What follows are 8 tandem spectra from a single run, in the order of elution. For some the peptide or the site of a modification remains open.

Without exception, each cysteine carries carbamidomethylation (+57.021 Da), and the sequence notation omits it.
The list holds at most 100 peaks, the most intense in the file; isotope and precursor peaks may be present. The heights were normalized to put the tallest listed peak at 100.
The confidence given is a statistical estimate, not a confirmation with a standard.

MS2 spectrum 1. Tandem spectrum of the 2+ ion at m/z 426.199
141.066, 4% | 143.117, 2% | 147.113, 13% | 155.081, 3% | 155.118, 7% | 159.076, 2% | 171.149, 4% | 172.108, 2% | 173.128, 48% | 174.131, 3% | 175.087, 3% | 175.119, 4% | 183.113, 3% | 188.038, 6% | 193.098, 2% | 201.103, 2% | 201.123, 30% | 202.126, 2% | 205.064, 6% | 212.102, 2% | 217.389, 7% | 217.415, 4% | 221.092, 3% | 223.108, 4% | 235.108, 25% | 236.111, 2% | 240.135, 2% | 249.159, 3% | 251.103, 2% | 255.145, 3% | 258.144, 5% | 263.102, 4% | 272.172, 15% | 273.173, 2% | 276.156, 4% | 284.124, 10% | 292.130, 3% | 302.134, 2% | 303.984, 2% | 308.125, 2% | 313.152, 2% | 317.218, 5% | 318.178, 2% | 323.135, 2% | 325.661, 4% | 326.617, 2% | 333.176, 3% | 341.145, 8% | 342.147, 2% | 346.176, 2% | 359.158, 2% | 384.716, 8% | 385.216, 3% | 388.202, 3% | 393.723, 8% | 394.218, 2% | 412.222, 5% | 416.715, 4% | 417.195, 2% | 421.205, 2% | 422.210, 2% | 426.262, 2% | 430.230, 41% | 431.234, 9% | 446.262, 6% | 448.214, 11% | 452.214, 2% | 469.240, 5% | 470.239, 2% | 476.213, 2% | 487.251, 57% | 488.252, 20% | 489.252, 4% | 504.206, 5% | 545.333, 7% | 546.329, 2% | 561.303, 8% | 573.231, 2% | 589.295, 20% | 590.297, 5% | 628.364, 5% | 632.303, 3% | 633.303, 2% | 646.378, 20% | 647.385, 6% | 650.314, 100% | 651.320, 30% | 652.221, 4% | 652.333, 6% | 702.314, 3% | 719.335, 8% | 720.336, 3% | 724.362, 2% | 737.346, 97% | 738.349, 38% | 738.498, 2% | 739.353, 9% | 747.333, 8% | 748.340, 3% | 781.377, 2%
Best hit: no reliable match

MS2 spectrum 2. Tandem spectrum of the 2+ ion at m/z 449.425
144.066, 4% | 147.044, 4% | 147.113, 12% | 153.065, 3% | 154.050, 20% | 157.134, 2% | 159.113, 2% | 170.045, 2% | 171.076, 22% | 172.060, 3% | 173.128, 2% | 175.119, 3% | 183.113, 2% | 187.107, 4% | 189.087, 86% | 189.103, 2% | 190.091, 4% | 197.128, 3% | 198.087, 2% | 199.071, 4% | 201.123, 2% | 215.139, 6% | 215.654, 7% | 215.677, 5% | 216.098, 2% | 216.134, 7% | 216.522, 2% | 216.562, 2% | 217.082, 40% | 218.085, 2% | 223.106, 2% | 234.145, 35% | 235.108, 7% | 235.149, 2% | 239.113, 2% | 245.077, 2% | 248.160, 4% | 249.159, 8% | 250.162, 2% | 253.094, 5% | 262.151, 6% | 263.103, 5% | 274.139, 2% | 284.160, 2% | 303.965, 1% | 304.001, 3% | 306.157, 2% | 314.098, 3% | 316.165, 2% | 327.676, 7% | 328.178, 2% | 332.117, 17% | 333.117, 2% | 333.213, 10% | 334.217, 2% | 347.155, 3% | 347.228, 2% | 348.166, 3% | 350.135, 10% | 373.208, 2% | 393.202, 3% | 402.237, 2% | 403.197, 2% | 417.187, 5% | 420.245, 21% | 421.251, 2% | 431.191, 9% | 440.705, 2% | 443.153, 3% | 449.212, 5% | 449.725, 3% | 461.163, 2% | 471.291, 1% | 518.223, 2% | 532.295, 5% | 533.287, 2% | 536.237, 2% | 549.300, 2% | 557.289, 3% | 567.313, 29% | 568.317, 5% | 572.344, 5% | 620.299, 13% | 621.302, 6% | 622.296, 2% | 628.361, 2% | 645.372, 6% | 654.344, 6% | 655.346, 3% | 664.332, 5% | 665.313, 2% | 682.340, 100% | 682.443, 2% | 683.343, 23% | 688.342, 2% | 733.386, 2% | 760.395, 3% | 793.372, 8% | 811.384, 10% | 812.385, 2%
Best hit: unknown
Some peaks fit a peptide that may have been co-isolated: SEDFSVSK [z=2] - y(1) 147.11, b(2) 217.08, y(2) 234.15, y(3) 333.21, y(4) 420.25, y(5) 567.31, y(6) 682.34, y(7) 811.38

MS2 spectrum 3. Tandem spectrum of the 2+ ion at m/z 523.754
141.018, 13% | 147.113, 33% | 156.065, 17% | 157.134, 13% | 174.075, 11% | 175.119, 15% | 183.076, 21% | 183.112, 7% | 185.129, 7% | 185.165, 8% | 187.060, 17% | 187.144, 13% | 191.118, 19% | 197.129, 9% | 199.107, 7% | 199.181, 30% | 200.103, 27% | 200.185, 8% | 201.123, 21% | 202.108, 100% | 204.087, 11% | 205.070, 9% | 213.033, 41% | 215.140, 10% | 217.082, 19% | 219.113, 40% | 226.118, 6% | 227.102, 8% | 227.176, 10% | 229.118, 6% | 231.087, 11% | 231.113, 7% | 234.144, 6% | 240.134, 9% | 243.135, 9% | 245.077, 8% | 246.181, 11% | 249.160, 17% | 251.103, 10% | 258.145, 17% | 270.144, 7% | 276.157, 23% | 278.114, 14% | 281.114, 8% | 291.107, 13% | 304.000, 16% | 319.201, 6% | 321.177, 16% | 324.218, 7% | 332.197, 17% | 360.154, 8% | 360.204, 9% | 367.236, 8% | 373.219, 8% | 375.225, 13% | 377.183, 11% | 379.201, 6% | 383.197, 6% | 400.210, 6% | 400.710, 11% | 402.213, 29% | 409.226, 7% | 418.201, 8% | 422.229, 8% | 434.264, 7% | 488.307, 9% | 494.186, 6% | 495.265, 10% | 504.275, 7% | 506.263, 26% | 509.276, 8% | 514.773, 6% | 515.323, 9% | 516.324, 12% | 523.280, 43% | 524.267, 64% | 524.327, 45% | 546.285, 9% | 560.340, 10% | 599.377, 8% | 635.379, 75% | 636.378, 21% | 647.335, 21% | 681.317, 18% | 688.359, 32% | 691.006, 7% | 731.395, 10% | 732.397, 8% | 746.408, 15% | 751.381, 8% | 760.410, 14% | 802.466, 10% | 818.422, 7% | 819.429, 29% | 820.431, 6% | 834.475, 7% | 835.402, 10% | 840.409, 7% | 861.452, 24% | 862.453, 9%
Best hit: no peptide assigned

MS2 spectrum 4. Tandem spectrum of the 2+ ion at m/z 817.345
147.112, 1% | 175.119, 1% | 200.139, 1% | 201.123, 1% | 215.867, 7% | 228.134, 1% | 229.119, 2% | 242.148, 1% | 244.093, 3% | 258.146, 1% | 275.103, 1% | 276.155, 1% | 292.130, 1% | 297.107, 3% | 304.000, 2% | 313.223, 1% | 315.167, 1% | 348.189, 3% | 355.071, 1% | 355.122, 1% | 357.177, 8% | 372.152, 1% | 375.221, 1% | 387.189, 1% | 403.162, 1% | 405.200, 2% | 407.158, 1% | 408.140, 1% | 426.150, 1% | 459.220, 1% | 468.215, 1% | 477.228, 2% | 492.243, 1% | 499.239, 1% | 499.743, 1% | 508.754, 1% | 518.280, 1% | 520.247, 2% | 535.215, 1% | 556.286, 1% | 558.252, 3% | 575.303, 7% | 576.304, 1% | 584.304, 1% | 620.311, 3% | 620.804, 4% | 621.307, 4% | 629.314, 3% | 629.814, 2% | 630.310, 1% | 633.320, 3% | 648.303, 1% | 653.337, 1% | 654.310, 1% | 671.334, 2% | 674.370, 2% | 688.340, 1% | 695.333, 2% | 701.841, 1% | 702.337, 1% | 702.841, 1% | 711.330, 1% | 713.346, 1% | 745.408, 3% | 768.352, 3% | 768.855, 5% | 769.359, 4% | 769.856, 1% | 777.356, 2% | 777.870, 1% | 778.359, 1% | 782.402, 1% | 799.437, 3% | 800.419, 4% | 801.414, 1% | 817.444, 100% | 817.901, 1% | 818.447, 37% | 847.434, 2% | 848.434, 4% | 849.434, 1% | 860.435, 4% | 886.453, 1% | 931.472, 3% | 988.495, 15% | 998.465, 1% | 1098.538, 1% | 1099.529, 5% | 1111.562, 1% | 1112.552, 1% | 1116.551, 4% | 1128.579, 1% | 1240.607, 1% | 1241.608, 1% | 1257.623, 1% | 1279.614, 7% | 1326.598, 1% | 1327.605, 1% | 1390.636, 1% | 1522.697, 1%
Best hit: none found

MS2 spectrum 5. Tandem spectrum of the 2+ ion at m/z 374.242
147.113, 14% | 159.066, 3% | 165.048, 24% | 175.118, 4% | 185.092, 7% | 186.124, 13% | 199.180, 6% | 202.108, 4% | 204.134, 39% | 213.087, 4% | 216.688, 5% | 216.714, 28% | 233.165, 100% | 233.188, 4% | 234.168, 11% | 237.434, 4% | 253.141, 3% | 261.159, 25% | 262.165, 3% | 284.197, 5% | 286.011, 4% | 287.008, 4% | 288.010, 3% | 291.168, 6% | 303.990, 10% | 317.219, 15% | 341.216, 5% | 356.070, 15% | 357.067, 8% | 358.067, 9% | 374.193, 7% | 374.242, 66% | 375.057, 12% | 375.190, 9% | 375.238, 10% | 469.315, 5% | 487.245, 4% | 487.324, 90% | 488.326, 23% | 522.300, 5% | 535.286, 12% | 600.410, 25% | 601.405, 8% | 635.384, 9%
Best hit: FLIGLGK 80%
Assignments:
- 147.11: y(1)
- 186.12: y(2)-H2O
- 204.13: y(2)
- 233.17: a(2)
- 234.17: a(2) isotope
- 261.16: b(2)
- 262.17: b(2) isotope
- 284.20: LIG internal
- 317.22: y(3)
- 341.22: IGLG internal
- 374.24: prec(2+)
- 487.32: y(5)
- 488.33: y(5) isotope
- 600.41: y(6)

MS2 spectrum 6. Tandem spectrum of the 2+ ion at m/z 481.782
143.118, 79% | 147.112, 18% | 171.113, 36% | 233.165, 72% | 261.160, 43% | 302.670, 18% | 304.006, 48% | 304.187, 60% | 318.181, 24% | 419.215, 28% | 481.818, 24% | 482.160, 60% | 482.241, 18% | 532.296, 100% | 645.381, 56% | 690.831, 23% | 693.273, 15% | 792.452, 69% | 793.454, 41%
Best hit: unassigned

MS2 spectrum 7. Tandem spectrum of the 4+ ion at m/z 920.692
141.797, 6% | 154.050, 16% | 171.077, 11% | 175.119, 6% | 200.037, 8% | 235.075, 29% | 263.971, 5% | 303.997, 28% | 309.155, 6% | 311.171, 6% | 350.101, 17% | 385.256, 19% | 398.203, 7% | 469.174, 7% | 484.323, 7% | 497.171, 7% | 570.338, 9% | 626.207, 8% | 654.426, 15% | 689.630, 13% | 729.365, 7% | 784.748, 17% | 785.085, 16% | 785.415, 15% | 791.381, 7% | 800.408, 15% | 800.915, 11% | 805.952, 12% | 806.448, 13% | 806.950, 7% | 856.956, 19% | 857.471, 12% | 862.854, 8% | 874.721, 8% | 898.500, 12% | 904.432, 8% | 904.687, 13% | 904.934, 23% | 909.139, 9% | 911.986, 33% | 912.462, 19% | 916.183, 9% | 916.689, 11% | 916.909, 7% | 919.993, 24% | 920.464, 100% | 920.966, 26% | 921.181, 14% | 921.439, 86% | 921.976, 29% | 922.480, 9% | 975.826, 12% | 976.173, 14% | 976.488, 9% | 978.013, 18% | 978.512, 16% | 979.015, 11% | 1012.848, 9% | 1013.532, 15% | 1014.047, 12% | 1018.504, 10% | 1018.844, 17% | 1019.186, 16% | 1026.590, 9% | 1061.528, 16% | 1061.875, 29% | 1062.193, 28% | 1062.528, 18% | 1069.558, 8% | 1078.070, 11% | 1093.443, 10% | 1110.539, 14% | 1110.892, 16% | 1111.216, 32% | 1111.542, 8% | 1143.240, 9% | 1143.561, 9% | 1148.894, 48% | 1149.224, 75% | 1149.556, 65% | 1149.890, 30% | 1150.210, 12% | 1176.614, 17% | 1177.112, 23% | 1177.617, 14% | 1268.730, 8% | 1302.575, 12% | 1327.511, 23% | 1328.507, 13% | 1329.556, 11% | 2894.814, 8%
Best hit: unassigned

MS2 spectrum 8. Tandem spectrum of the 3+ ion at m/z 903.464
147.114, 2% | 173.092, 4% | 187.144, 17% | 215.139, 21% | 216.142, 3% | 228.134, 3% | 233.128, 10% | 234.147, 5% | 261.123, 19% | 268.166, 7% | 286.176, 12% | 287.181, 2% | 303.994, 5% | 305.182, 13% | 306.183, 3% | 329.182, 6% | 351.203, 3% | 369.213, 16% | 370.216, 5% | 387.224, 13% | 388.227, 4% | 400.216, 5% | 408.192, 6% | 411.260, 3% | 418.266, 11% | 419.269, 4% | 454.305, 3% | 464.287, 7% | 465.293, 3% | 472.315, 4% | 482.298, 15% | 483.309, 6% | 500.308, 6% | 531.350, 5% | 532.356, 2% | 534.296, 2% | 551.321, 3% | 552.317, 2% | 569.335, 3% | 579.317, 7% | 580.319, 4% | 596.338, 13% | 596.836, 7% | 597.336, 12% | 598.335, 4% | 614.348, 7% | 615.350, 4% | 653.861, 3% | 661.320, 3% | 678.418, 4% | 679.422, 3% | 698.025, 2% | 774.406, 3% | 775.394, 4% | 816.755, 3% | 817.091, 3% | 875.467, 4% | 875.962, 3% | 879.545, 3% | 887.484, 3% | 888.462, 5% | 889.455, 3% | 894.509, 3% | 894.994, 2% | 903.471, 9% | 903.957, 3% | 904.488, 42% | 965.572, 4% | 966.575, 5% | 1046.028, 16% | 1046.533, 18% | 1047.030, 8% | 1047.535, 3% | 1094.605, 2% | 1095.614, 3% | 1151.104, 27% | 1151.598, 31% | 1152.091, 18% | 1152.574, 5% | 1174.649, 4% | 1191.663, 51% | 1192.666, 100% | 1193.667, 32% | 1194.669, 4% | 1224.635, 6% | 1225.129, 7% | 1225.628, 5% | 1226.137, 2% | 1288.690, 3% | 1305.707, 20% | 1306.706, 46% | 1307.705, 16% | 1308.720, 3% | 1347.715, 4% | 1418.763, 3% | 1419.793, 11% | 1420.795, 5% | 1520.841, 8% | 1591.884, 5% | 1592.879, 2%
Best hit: not identified

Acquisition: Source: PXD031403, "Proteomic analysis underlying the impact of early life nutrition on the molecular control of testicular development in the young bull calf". The sample derives from Bos taurus. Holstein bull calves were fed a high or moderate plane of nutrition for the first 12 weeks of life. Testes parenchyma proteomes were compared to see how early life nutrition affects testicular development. Conditions of this sample: material: testes parenchyma. Peptides were produced with trypsin as the protease. The fragmentation method was HCD, and the measurements were made on Q Exactive.